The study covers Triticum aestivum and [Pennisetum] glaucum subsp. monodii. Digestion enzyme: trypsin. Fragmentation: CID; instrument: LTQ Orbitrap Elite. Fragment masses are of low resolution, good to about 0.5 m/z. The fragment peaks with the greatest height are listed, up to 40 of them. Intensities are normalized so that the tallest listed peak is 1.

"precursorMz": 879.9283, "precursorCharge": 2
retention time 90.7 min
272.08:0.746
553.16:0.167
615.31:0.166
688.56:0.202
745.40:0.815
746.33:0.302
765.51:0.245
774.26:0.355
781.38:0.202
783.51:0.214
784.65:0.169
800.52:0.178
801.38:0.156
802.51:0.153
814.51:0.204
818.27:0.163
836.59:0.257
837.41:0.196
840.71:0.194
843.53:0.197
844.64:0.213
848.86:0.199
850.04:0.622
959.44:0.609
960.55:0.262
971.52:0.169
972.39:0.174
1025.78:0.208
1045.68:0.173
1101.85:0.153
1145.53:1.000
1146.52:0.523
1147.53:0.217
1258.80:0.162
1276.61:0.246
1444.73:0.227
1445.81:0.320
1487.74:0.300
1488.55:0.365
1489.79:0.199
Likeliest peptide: LVTEK(+43.01)WVDGWDDPR
Estimated confidence: 85%
Modified residues: carbamylation on K5 | Molecular formula: C79H115N21O25 | Monoisotopic mass: 1757.8373 Da | Precursor mass error: +2.7 ppm | Share of listed intensity explained: 50% | Measured neutral mass: 1757.842 Da | Residues the ladder does not order: L1-V2, E4-K5, V7-D8, G9-D12, P13-R14
Peaks accounted for: y2 at 272.08, y6 at 745.40, y6 iso1 at 746.33, y12^2+ at 774.26, b6-17 at 783.51, b6 at 800.52, y13-18^2+ at 814.51, y8 at 959.44, y8 iso1 at 960.55, y9 at 1145.53, y9 iso1 at 1146.52, y11 at 1445.81, b12 at 1487.74